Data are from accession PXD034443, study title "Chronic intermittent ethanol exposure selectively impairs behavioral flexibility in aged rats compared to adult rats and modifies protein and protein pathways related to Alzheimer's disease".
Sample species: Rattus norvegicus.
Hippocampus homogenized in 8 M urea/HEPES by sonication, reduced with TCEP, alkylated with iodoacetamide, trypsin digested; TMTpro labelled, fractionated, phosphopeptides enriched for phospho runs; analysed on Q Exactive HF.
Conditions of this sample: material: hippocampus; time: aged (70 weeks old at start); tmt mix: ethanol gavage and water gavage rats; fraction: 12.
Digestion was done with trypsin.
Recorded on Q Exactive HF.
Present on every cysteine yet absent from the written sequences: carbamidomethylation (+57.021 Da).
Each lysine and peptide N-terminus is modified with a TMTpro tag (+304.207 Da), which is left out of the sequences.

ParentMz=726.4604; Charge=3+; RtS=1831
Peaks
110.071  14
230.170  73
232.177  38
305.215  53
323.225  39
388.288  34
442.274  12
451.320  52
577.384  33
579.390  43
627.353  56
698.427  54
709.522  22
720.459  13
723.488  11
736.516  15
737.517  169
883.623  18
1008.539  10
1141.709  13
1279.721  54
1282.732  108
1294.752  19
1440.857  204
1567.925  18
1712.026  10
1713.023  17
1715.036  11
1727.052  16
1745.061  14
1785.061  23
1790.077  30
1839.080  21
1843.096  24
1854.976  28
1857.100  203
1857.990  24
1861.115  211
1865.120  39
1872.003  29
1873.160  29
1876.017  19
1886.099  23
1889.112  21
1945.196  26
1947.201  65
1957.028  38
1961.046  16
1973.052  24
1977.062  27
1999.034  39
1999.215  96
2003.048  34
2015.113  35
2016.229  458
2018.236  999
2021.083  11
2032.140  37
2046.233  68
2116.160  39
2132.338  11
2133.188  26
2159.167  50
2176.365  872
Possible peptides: {"KPTTEEKK": 0.90}
Formula: C73[13C]28H173N15[15N]8O27
Calculated mass: 2176.3573 Da
Precursor error: +0.9 ppm
Cleavages seen: 4 of 7
Observed mass: 2176.359 Da
Identified fragments:
| m/z | ion |
|---|---|
| 451.320 | y(1) |
| 883.623 | y(2) |
| 1141.709 | y(4) |
| 1440.857 | y(7) |
| 737.517 | b(1) |
| 1294.752 | b(6) |
| 1727.052 | b(7) |
| 709.522 | a(1) |
| 720.459 | precursor-H2O³⁺ |
| 305.215 | tag ion |